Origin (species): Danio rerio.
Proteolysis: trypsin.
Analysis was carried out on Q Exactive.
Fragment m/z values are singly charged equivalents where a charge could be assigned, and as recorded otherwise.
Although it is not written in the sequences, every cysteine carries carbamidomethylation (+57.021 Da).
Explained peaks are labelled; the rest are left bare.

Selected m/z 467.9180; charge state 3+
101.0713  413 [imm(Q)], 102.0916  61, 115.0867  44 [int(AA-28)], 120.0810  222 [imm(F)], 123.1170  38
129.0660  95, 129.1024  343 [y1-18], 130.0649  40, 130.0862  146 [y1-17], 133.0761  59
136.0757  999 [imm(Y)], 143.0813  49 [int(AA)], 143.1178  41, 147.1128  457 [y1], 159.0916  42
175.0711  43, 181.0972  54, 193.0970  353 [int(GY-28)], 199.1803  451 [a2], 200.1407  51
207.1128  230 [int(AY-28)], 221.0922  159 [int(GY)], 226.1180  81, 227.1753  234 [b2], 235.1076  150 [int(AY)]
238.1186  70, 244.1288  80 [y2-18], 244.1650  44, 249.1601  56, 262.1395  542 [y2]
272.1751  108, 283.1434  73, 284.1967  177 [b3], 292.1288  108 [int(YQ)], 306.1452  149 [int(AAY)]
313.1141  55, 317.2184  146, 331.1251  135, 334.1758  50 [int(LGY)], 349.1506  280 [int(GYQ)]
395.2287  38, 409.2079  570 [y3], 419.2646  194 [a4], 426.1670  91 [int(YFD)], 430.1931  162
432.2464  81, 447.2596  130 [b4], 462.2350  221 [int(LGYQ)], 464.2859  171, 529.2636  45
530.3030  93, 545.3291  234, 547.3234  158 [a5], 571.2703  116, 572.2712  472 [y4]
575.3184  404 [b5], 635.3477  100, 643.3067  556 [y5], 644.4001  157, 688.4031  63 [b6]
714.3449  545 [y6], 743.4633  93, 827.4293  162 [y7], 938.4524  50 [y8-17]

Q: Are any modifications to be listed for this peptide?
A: No modifications to list.

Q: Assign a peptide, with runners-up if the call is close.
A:
- LLGYQLAAYFDK (almost certain, 99%)

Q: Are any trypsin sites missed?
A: Zero.

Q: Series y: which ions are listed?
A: y1, y2, y3, y4, y5, y6 and y7.